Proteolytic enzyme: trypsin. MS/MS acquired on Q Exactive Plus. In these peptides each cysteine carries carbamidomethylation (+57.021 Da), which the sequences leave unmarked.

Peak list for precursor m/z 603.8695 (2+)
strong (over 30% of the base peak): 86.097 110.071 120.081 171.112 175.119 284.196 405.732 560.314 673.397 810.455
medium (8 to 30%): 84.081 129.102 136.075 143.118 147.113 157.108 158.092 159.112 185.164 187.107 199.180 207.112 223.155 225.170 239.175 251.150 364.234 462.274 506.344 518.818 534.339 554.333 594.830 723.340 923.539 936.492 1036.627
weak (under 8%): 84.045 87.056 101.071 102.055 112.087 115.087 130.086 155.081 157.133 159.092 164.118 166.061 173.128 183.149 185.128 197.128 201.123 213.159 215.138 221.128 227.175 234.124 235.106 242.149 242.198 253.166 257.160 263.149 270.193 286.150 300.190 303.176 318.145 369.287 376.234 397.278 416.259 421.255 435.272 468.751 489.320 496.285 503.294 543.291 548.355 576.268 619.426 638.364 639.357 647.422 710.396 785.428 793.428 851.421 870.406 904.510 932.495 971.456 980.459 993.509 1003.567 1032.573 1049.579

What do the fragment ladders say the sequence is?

The uncharged mass of the precursor at m/z 603.8695 (2+) is 1205.724 Da.

With water plus a proton (19.018) as the starting point, the y ladder from the C-terminus reads:
y1 175.119: +156.101 = R
y ion 303.176: +128.057 = possibly Q, or A + G
y ion 416.259: +113.083 = L/I
y ion 503.294: +87.035 = S
y ion 560.314: +57.020 = G
y ion 673.397: +113.083 = L/I
y ion 810.455: +137.058 = H
y ion 923.539: +113.084 = L/I
y ion 1036.627: +113.088 = L/I
Intact peptide (MH+) less the final y ion: 170.10 = possibly A + V, or G + L/I

Series: b; read from: N-terminus; start: a proton (1.007):
b2 171.112: +170.105 = possibly A + V, or G + L/I
b3 284.196: +113.084 = L/I
b4 397.278: +113.082 = L/I
b5 534.339: +137.061 = H
b6 647.422: +113.083 = L/I

That gives <170.105>LLHLGSL<128.057>R; these steps do not settle the rest. Mass does not tell L from I, so L stands for either.

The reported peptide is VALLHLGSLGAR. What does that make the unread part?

Gap 170.105 -> VA (170.106)
Gap 128.057 -> GA (128.059)
Total: 1205.724 Da calculated, 1205.724 Da from the precursor.

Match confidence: firm
Fragment annotation:
ion	m/z
imm(L/I)	86.097
imm(H)	110.071
imm(R-NH3)	112.087
a2+	143.118
y1-H2O+	157.108
AL-CO internal	157.133
y1-NH3+	158.092
b2+	171.112
SL-CO internal	173.128
y1+	175.119
AL internal	185.128
LL-CO internal	199.180
SL internal	201.123
LH-CO internal	223.155
LL internal	227.175
LGA internal	242.149
LH internal	251.150
b3+	284.196
y3-NH3+	286.150
y3+	303.176
LLH internal	364.234
a4+	369.287
b4+	397.278
y8++	405.732
y4+	416.259
LHLG internal	421.255
ALLH internal	435.272
y9++	462.274
y5+	503.294
a5+	506.344
y10++	518.818
b5+	534.339
y6-NH3+	543.291
y11++	554.333
y6+	560.314
a6+	619.426
b6+	647.422
y7+	673.397
y8-NH3+	793.428
y8+	810.455
y9+	923.539
y10+	1036.627